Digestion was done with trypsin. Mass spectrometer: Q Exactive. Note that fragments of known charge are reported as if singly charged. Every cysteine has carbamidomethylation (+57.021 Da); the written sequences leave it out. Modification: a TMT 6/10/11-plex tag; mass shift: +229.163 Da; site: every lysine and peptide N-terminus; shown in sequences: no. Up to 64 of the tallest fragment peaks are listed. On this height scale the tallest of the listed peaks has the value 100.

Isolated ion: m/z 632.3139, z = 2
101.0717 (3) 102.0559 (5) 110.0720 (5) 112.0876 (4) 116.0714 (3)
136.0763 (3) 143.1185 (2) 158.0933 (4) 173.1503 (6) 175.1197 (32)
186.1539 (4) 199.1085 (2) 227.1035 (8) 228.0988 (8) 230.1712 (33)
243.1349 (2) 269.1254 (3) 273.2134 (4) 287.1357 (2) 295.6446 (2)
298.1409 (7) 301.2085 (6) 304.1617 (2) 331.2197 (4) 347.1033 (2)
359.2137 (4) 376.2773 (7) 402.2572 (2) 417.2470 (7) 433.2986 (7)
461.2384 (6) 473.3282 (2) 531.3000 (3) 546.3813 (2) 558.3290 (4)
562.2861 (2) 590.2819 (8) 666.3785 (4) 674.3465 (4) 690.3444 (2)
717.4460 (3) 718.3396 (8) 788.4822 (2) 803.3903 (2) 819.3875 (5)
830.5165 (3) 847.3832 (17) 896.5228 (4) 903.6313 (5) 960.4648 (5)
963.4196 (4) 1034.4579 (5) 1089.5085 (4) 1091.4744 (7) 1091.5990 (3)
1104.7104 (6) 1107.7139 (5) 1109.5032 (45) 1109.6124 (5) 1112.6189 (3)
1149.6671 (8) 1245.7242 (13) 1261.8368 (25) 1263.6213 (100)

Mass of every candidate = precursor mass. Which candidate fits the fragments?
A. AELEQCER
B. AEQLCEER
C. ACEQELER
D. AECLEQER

Final answer: C, ACEQELER.

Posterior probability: 0.99
Ions assigned:
precursor	1263.6213
tag ion	230.1712
y1	175.1197
b5	847.3832
b3	590.2819
b4	718.3396
y3	417.2470
b1	301.2085
b2	461.2384
immonium E	102.0559
b6	960.4648
a5	819.3875
y5	674.3465
a1	273.2134
y7	963.4196
b7	1089.5085
immonium R-NH3	112.0876
y1-NH3	158.0933
immonium Q	101.0717
y2	304.1617
y2-NH3	287.1357
a3	562.2861
y6	803.3903
a4	690.3444